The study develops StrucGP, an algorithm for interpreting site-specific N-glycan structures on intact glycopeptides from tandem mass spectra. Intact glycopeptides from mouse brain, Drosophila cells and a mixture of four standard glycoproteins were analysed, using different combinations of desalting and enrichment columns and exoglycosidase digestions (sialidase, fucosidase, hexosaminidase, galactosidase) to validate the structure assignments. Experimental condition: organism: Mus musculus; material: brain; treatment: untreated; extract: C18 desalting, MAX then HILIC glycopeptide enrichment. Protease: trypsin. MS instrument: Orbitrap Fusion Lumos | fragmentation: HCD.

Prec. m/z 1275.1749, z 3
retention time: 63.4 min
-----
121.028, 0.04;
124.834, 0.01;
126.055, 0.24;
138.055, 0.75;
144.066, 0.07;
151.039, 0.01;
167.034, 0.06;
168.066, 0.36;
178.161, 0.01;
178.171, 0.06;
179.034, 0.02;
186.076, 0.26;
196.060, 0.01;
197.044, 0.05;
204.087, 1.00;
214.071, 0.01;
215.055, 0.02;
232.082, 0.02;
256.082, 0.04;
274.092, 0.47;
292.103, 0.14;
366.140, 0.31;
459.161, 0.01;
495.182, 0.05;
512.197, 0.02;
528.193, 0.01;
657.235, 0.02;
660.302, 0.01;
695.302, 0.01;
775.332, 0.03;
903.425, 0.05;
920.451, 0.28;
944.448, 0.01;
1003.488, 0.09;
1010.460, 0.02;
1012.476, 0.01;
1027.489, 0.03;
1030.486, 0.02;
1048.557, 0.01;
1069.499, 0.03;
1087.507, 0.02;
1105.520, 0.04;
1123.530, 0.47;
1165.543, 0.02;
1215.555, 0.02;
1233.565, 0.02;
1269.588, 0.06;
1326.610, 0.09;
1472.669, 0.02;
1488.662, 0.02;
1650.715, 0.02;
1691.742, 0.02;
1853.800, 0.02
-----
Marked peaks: no assignments
Leading candidate: no reliable match